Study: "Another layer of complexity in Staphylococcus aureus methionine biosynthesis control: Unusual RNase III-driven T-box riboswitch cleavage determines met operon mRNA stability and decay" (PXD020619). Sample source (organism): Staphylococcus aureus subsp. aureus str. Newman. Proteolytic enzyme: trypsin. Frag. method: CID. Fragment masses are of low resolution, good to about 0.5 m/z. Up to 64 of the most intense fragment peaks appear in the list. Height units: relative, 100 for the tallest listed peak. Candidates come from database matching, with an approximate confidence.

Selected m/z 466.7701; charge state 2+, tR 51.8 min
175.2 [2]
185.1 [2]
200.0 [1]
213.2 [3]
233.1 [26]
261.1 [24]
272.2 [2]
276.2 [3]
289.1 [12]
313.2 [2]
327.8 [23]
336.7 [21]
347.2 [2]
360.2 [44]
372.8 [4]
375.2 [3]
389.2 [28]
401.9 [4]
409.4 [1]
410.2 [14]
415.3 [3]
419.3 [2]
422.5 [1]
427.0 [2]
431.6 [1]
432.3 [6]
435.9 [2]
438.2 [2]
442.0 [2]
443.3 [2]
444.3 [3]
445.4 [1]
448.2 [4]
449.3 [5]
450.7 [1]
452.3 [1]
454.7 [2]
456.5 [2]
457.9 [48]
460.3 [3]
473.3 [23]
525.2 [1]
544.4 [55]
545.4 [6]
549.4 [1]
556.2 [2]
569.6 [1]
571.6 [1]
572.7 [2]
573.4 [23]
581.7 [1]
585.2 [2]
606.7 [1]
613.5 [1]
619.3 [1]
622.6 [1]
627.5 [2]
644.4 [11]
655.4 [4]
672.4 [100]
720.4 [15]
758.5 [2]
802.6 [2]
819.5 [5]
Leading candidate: IFQAIANR
Confidence in the match: 0.99
Other possibilities: none close
Matched intensity: 77%
Bonds covered: 6 of 7
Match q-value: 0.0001
Taxon: Staphylococcus aureus
Measured neutral mass: 931.526 Da
Stretches of unproven order: N7-R8
Labelled peaks: 233.1 is a2 | 261.1 is b2 | 289.1 is y2 | 336.7 is y6++ | 360.2 is y3 | 389.2 is b3 | 410.2 is y7++ | 432.3 is a4 | 443.3 is b4-NH3 | 457.9 is prec-H2O++ | 460.3 is b4 | 473.3 is y4 | 544.4 is y5 | 573.4 is b5 | 644.4 is b6 | 655.4 is y6-NH3 | 672.4 is y6 | 819.5 is y7